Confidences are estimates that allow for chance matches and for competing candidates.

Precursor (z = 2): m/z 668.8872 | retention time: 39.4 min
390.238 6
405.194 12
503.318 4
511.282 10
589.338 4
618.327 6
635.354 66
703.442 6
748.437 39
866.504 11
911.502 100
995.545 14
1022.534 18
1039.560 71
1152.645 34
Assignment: AIIQYLPYVTR (firm)
Modifications: none | Monoisotopic mass: 1335.7551 Da | Error: +3.6 ppm | Explained intensity: 87% | Backbone bonds with an ion: 5 of 10 | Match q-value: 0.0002 | Protein: NAD(P)H-quinone oxidoreductase subunit H, chloroplastic (ndhH, P56753) | Residues: 59-69 | Organism: Arabidopsis thaliana
Annotation:
390.238 6 none
405.194 12 none
503.318 4 none
511.282 10 y8-H2O++
589.338 4 b5
618.327 6 y5-NH3
635.354 66 y5
703.442 6 none
748.437 39 y6
866.504 11 none
911.502 100 y7
995.545 14 none
1022.534 18 y8-NH3
1039.560 71 y8
1152.645 34 y9
Likely interfering peptide: GLGLEYTVISVGK, charge 2, m/z 668.38; its peaks: 390.24 [y4]; 503.32 [y5]; 703.44 [y7]; 866.50 [y8]; 995.55 [y9]

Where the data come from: Taxonomy: Arabidopsis thaliana. Recorded for this sample: strain: Col-0; time: 2.5 weeks growth; medium: soil, 16 hour photoperiod. Protease for the digest: trypsin. The peptides were measured on Q Exactive.